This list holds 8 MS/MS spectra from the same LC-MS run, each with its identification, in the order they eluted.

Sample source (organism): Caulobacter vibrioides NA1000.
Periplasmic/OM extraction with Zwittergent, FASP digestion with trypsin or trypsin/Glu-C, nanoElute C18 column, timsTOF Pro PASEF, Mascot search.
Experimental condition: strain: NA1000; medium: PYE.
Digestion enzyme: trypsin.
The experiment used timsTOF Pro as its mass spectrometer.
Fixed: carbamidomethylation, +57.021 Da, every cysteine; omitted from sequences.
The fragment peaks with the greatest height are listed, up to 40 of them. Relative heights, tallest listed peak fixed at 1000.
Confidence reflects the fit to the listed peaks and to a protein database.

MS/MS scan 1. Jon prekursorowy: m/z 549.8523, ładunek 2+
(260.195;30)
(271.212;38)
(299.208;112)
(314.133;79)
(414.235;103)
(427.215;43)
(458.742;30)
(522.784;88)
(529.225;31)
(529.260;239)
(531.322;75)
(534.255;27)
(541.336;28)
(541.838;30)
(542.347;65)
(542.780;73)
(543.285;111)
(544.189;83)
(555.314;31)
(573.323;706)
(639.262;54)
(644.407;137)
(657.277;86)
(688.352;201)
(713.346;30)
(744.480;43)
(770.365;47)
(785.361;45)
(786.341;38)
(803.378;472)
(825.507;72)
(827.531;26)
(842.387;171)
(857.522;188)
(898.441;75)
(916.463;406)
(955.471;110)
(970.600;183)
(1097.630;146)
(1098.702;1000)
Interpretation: KINVIKEVR
Conf.: fairly high
Modifications: none
Monoisotopic mass: 1097.6921 Da
Share of listed intensity explained: 31%
Backbone bonds with an ion: 5 of 8
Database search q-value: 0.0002
Labelled peaks: y4 at 531.322; parent-NH3 2+ at 541.336; parent-NH3 2+ isotope at 541.838; y5 at 644.407; b7 at 825.507; y7 at 857.522; y8 at 970.600; parent at 1098.702

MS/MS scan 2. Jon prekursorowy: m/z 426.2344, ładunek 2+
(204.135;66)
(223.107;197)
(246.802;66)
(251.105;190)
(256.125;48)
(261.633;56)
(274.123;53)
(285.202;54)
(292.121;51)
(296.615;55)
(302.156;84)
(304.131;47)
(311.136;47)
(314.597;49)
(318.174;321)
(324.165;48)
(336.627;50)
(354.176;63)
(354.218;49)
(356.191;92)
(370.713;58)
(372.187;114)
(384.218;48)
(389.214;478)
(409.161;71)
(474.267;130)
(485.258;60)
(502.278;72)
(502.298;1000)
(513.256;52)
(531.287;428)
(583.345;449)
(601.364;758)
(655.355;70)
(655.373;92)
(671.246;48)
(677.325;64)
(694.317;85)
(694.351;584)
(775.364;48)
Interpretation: SYVLANGK
Conf.: high
Modifications: none
Monoisotopic mass: 850.4549 Da
Share of listed intensity explained: 50%
Backbone bonds with an ion: 5 of 7
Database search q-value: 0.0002
Labelled peaks: y2 at 204.135; a2 at 223.107; b2 at 251.105; y3 at 318.174; internal LANG at 356.191; y4-NH3 at 372.187; y4 at 389.214; y5 at 502.298; y6 at 601.364

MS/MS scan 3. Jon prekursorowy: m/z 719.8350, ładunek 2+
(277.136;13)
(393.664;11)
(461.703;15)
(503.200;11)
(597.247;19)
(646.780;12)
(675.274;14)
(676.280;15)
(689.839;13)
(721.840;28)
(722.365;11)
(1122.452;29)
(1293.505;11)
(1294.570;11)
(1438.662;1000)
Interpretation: MREEEFQGDAVK
Conf.: fairly high
Modifications: none
Monoisotopic mass: 1437.6558 Da
Share of listed intensity explained: 89%
Backbone bonds with an ion: 4 of 11
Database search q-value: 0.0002
Labelled peaks: b10 2+ at 597.247; b11 2+ at 646.780; b5 at 675.274; b9 at 1122.452; parent at 1438.662

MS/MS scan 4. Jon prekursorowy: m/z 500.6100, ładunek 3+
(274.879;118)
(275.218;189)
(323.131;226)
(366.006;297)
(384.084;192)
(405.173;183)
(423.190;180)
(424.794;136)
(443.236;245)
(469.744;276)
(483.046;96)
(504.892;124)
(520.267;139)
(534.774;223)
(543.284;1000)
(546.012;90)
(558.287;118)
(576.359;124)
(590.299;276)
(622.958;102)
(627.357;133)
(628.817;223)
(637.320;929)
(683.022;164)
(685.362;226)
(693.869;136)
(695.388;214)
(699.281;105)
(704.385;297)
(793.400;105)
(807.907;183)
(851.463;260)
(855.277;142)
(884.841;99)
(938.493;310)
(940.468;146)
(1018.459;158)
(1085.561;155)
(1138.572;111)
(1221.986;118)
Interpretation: LLSTFSFEKDGKK
Conf.: high
Modifications: none
Monoisotopic mass: 1498.8031 Da
Share of listed intensity explained: 49%
Backbone bonds with an ion: 6 of 12
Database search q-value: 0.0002
Labelled peaks: internal STFS at 423.190; y8 2+ at 469.744; y9-NH3 2+ at 534.774; y9 2+ at 543.284; y11-NH3 2+ at 628.817; y11 2+ at 637.320; y12-NH3 2+ at 685.362; y12 2+ at 693.869; y6 at 704.385; y7 at 851.463; y8 at 938.493; y9 at 1085.561

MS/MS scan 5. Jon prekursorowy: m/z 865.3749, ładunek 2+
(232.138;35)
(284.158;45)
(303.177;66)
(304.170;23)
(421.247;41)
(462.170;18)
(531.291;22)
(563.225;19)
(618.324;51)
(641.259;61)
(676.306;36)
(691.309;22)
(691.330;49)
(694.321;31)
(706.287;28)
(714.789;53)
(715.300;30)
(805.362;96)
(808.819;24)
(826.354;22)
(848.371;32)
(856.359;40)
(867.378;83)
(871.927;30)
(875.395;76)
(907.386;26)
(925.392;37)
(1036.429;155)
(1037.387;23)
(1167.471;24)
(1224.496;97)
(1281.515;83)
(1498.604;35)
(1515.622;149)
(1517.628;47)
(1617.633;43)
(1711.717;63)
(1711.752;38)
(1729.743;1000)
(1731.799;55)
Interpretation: LTSFGGMCANCDLAGR
Conf.: high
Modifications: only the fixed ones
Monoisotopic mass: 1728.7382 Da
Share of listed intensity explained: 74%
Backbone bonds with an ion: 12 of 15
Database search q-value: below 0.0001
Labelled peaks: y2 at 232.138; b3-H2O at 284.158; y3 at 303.177; y5 at 531.291; y12 2+ at 641.259; b7-H2O at 676.306; y6 at 691.309; b7 at 694.321; y13-NH3 2+ at 706.287; y13 2+ at 714.789; y7 at 805.362; y15 2+ at 808.819; parent-H2O 2+ at 856.359; b9-H2O at 907.386; b9 at 925.392; y9 at 1036.429; y10 at 1167.471; y11 at 1224.496; y12 at 1281.515; b14 at 1498.604; y14 at 1515.622; parent at 1729.743

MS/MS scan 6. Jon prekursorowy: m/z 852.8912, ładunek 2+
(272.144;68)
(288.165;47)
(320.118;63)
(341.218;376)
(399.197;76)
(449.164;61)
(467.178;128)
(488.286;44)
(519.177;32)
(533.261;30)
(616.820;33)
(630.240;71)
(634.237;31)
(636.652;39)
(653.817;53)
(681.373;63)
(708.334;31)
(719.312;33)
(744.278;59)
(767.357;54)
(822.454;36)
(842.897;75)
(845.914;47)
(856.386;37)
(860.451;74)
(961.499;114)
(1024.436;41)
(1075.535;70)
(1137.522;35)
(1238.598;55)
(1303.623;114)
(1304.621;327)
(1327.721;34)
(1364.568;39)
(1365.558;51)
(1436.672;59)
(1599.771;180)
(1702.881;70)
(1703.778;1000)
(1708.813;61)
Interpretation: YSSEYNTGSDLFPPK
Conf.: fairly high
Modifications: none
Monoisotopic mass: 1703.7679 Da
Share of listed intensity explained: 29%
Backbone bonds with an ion: 6 of 14
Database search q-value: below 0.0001
Labelled peaks: y3 at 341.218; b4-H2O at 449.164; b4 at 467.178; y4 at 488.286; b5 at 630.240; b6 at 744.278; y8 at 860.451; y9 at 961.499; y10 at 1075.535; y11 at 1238.598; b12 at 1364.568; y13-H2O at 1436.672

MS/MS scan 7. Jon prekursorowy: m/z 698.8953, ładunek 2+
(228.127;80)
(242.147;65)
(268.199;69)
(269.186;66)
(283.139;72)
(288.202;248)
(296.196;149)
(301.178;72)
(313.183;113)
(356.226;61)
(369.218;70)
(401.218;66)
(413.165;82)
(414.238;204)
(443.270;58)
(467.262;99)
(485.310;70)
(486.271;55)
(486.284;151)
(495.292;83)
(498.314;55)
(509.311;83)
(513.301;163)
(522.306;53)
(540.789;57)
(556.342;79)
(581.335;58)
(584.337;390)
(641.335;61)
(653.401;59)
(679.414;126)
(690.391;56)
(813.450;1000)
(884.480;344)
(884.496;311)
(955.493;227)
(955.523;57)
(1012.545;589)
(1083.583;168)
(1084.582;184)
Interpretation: VTLAGAALPEADIR
Conf.: fairly high
Modifications: none
Monoisotopic mass: 1395.7722 Da
Share of listed intensity explained: 63%
Backbone bonds with an ion: 6 of 13
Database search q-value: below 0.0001
Labelled peaks: y2 at 288.202; b3-H2O at 296.196; internal PEAD at 413.165; a6 at 485.310; b6-H2O at 495.292; b6 at 513.301; a7 at 556.342; b7 at 584.337; b8-H2O at 679.414; parent-NH3 2+ at 690.391; y7 at 813.450; y8 at 884.480; y9 at 955.523; y10 at 1012.545; y11 at 1083.583; y11 isotope at 1084.582

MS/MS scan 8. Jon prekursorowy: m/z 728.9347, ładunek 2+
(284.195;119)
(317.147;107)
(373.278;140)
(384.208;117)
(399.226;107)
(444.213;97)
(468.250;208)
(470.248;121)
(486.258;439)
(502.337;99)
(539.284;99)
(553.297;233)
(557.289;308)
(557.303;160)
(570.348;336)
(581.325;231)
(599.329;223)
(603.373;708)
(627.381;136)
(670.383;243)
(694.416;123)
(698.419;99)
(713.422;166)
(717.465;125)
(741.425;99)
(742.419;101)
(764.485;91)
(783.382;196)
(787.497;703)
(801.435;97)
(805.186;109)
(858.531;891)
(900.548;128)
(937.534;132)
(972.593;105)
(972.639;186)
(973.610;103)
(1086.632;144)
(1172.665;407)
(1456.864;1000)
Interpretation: LGLSDLAALTELLK
Conf.: high
Modifications: none
Monoisotopic mass: 1455.8548 Da
Share of listed intensity explained: 59%
Backbone bonds with an ion: 8 of 13
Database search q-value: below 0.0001
Labelled peaks: b3 at 284.195; y3 at 373.278; b5-H2O at 468.250; b5 at 486.258; b6-H2O at 581.325; b6 at 599.329; y5 at 603.373; b7 at 670.383; a8 at 713.422; b8 at 741.425; y7 at 787.497; y8 at 858.531; b10-H2O at 937.534; y10 at 1086.632; parent at 1456.864